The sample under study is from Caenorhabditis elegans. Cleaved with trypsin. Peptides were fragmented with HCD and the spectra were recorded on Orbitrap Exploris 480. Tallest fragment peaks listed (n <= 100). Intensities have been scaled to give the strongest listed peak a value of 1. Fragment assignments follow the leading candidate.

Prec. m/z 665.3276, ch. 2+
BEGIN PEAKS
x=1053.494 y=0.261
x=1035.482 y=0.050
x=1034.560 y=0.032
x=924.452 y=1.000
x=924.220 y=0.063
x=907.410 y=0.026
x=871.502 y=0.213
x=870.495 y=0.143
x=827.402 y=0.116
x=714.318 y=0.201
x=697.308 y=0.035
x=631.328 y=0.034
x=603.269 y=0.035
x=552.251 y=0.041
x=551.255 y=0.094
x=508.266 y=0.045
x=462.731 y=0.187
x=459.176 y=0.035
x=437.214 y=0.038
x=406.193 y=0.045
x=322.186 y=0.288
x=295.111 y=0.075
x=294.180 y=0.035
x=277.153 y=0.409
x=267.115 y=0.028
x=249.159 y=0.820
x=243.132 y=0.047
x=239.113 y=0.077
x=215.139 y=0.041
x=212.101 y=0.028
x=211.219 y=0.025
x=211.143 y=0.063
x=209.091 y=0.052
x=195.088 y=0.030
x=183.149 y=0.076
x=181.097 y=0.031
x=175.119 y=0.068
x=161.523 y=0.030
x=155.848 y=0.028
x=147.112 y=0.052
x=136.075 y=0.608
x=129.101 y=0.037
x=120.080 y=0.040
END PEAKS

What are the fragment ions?
- y1, 175.119
- y2, 322.186
- y3, 437.214
- y4, 551.255
- y5, 714.318
- y6, 827.402
- y7, 924.452
- y7(2+), 462.731
- y8, 1053.494
- b2, 277.153
- b3, 406.193
- y8-18, 1035.482
- a2, 249.159
- internal PL-28, 183.149
- internal PL, 211.143
- internal LE-28, 215.139
- internal LE, 243.132
- immonium F, 120.080
- immonium Y, 136.075

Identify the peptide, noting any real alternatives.
YLEPLYNDFR, 0.99

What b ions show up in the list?
b2 and b3.

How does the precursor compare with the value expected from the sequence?
The theoretical m/z is 665.3273, which gives an error of +0.4 ppm.

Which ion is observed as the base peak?
m/z 924.452 is assigned as y7, that is, the last 7 residues (PLYNDFR), charge 1+.